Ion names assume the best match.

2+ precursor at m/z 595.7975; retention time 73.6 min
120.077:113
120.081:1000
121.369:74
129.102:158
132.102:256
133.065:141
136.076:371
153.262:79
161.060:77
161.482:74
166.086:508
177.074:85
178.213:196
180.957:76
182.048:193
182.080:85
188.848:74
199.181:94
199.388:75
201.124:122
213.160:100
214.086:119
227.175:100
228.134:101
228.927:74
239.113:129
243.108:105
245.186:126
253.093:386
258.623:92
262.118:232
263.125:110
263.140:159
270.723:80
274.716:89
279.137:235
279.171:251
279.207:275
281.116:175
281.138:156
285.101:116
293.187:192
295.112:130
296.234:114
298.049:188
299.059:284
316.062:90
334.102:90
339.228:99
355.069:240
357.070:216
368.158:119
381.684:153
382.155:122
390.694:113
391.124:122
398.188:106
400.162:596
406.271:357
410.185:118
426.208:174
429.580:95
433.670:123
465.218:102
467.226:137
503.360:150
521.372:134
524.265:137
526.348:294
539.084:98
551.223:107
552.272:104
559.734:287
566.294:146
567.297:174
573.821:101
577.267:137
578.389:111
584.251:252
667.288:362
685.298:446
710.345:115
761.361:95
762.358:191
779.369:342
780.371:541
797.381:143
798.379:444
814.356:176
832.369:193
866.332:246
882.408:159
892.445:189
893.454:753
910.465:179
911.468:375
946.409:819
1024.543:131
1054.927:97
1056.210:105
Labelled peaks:
132.102  y1 +I
245.186  y2 +I
285.101  b2 +M[+15.9949]H
398.188  b3 +I
584.251  b5 +DA
685.298  b6 +T
832.369  b7 +F
946.409  b8 +N
227.175  y2-H2O
667.288  b6-H2O
814.356  b7-H2O
882.408  b8-CH4SO
120.081  F immonium
Sequence: M[+15.9949]HIDATFNII
Estimated confidence: 99%
Modifications: oxidation on M1 | Formula: C53H83N13O16S | Mass error: +0.3 ppm | Intensity explained: 21% | Bond coverage: 7 of 9 | Order not fixed by the main ion series: M1-H2, D4-A5
Another precursor seems to contribute: THEVVGSSLLF, 2+, precursor 594.82. Ions: y1 166.086, b2 239.113, y2 279.171, b3 368.158, b4 467.226, b5 566.294, b7 710.345, b8 797.381, b9 910.465

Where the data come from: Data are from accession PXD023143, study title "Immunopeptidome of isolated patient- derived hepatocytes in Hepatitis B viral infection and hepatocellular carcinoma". Species sampled: Homo sapiens. Sample conditions: extract: HLA-I bound peptides (immunoprecipitation). Take into account that no protease digestion was applied to these peptides. Mass spectrometer Orbitrap Fusion Lumos, fragmentation HCD.